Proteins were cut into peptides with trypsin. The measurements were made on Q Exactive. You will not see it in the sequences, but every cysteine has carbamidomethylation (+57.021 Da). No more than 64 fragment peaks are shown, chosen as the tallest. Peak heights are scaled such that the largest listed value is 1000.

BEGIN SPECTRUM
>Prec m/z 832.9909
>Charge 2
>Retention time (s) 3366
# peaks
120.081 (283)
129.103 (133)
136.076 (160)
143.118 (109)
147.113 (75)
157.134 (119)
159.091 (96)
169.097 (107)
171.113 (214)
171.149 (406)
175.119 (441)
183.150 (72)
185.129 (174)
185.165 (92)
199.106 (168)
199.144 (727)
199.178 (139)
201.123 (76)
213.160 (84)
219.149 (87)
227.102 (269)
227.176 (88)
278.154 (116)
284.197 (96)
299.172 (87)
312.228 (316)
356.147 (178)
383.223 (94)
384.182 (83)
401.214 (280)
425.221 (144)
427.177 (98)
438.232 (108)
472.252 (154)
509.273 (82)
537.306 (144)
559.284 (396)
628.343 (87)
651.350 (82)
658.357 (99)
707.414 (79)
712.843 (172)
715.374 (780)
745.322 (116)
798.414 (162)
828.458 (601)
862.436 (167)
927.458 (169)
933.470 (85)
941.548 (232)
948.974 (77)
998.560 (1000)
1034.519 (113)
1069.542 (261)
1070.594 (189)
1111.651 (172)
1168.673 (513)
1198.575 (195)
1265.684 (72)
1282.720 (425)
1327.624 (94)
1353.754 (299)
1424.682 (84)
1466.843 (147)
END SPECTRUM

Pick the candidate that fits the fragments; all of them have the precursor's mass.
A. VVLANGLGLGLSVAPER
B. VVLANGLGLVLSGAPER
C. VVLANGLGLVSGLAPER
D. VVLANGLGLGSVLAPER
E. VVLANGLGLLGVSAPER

VVLANGLGLLGVSAPER, labeled E. Count of matched b and y ions: 14 for A, 13 for B, 13 for C, 13 for D and 16 for E.

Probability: 99%
Ion assignments:
m/z 998.560: y10
m/z 715.374: y7
m/z 199.144: b2
m/z 828.458: y8
m/z 1168.673: y12
m/z 175.119: y1
m/z 1282.720: y13
m/z 171.149: a2
m/z 559.284: y5
m/z 312.228: b3
m/z 1353.754: y14
m/z 401.214: y3
m/z 227.102: internal PE
m/z 941.548: y9
m/z 171.113: internal GL
m/z 185.129: internal LA
m/z 1111.651: y11
m/z 199.106: internal PE-CO
m/z 472.252: y4
m/z 1466.843: y15
m/z 537.306: b6-NH3
m/z 157.134: internal LA-CO
m/z 143.118: internal GL-CO
m/z 169.097: internal AP
m/z 658.357: y6
m/z 284.197: internal VLA
m/z 185.165: internal VL-CO
m/z 227.176: internal LL
m/z 299.172: internal LAN
m/z 213.160: internal VL
m/z 384.182: y3-NH3
m/z 707.414: b8-NH3
m/z 1265.684: y13-NH3